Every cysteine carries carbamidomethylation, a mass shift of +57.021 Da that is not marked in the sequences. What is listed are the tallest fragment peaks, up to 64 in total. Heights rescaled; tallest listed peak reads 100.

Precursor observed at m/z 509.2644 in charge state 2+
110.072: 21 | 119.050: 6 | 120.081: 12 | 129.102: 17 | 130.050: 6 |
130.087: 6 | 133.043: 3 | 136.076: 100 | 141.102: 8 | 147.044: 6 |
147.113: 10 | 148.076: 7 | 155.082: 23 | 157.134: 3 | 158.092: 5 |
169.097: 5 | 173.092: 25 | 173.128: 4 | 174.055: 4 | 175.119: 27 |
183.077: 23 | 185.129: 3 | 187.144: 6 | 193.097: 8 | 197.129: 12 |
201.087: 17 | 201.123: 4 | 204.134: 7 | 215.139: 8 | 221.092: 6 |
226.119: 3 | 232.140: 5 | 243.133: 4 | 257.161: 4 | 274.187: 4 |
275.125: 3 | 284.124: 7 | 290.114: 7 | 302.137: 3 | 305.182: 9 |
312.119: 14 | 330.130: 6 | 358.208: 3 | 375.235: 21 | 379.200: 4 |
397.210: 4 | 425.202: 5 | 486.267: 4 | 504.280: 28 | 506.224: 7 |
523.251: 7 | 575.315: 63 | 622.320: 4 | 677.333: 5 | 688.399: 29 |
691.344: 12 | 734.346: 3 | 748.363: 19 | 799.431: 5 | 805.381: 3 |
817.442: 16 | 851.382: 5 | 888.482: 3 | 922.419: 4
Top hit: EAELAETVR
Confidence: 0.99
Calculated mass: 1016.5138 Da; Mass error: +0.4 ppm; Share of listed intensity explained: 47%; Cleavages seen: 8 of 8; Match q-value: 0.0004; Protein: Structural maintenance of chromosomes protein (LOC118275639, A0A9R0DDT6); Organism: Spodoptera frugiperda
Assignments: 175.12 = y1 +R, 274.19 = y2 +V, 375.24 = y3 +T, 504.28 = y4 +E, 575.32 = y5 +A, 688.40 = y6 +L, 817.44 = y7 +E, 888.48 = y8 +A, 201.09 = b2 +EA, 330.13 = b3 +E, 158.09 = y1-NH3, 257.16 = y2-NH3, 358.21 = y3-NH3, 486.27 = y4-H2O, 799.43 = y7-H2O, 183.08 = b2-H2O, 312.12 = b3-H2O, 425.20 = b4-H2O, 173.09 = a2, 302.14 = a3, 157.13 = internal LA-CO, 173.13 = internal TV-CO, 185.13 = internal LA, 201.12 = internal TV, 215.14 = internal EL-CO, 243.13 = internal EL

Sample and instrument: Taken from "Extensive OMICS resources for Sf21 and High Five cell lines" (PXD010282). The study's record names Spodoptera frugiperda and Trichoplusia ni. Conditions of this sample: strain: Sf21; material: cells; extract: tryptic peptides, high pH reversed-phase prefractionated; method: MaxQuant Andromeda peak list, HCD FTMS. Protein digestion was performed with trypsin. Peaks come from MaxQuant's processed lists, in which most multiply charged fragments are given as 1+.